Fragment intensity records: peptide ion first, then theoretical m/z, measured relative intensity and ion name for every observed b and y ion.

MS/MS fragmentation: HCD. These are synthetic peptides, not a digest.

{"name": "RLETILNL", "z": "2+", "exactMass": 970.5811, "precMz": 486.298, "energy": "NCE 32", "ions": [[132.10, 2000, "y(1)"], [246.14, 1700, "y(2)"], [359.23, 200, "y(3)"], [399.24, 500, "b(3)"], [420.75, 400, "b(7)(2+)"], [500.28, 3999, "b(4)"], [613.37, 10000, "b(5)"], [726.45, 5200, "b(6)"], [840.49, 2700, "b(7)"]]}

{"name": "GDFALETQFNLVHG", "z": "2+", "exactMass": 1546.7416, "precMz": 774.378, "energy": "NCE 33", "ions": [[173.06, 500, "b(2)"], [213.10, 8301, "y(2)"], [312.17, 2400, "y(3)"], [320.12, 10000, "b(3)"], [391.16, 6001, "b(4)"], [425.25, 2000, "y(4)"], [458.24, 700, "y(8)(2+)"], [504.25, 1400, "b(5)"], [539.29, 2000, "y(5)"], [686.36, 2900, "y(6)"], [814.42, 1600, "y(7)"], [915.47, 4099, "y(8)"], [1044.51, 3999, "y(9)"], [1157.59, 2100, "y(10)"], [1228.63, 800, "y(11)"]]}

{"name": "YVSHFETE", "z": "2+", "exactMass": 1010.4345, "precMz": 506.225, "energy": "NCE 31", "ions": [[148.06, 10000, "y(1)"], [249.11, 7500, "y(2)"], [263.14, 3101, "b(2)"], [382.17, 1000, "b(6)(2+)"], [487.23, 2200, "b(4)"], [525.22, 600, "y(4)"], [634.30, 2500, "b(5)"], [662.28, 800, "y(5)"], [749.31, 6201, "y(6)"], [763.34, 5098, "b(6)"], [848.38, 2300, "y(7)"], [864.39, 2400, "b(7)"]]}

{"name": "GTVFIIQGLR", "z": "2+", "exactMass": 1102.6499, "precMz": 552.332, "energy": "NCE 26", "ions": [[159.08, 600, "b(2)"], [175.12, 900, "y(1)"], [258.14, 1300, "b(3)"], [288.20, 400, "y(2)"], [293.69, 100, "y(5)(2+)"], [345.22, 2900, "y(3)"], [350.23, 200, "y(6)(2+)"], [405.21, 2400, "b(4)"], [423.76, 1500, "y(7)(2+)"], [473.28, 5000, "y(4)"], [518.30, 1801, "b(5)"], [586.37, 10000, "y(5)"], [631.38, 600, "b(6)"], [699.45, 7598, "y(6)"], [759.44, 300, "b(7)"], [816.46, 100, "b(8)"], [846.52, 9199, "y(7)"], [945.59, 1000, "y(8)"]]}

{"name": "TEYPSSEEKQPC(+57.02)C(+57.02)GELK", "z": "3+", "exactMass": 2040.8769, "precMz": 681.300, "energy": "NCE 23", "ions": [[231.10, 3000, "b(2)"], [394.16, 1200, "b(3)"], [432.19, 200, "y(7)(2+)"], [590.26, 100, "b(10)(2+)"], [689.31, 100, "y(11)(2+)"], [732.83, 200, "y(12)(2+)"], [776.34, 800, "y(13)(2+)"], [824.87, 10000, "y(14)(2+)"], [863.38, 400, "y(7)"], [906.40, 6299, "y(15)(2+)"], [970.92, 200, "y(16)(2+)"]]}

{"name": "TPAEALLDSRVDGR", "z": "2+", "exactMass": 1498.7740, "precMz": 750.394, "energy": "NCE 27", "ions": [[175.12, 345, "y(1)"], [199.11, 345, "b(2)"], [232.14, 10000, "y(2)"], [270.14, 172, "b(3)"], [399.19, 345, "b(4)"], [470.22, 517, "b(5)"], [551.30, 1035, "y(10)(2+)"], [583.31, 517, "b(6)"], [651.34, 1035, "y(12)(2+)"], [689.37, 2932, "y(6)"], [699.87, 345, "y(13)(2+)"], [811.42, 1897, "b(8)"], [1153.62, 345, "b(11)"], [1268.65, 8276, "b(12)"]]}

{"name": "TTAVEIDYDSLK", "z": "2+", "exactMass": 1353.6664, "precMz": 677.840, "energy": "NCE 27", "ions": [[147.11, 500, "y(1)"], [203.10, 3799, "b(2)"], [260.20, 300, "y(2)"], [274.14, 4299, "b(3)"], [347.23, 1000, "y(3)"], [373.21, 1700, "b(4)"], [462.26, 700, "y(4)"], [502.25, 900, "b(5)"], [541.27, 400, "y(9)(2+)"], [576.79, 200, "y(10)(2+)"], [615.33, 200, "b(6)"], [625.32, 1700, "y(5)"], [627.32, 200, "y(11)(2+)"], [730.36, 100, "b(7)"], [740.35, 3701, "y(6)"], [853.43, 5200, "y(7)"], [982.47, 10000, "y(8)"], [1081.54, 4900, "y(9)"], [1152.58, 6201, "y(10)"], [1253.63, 200, "y(11)"]]}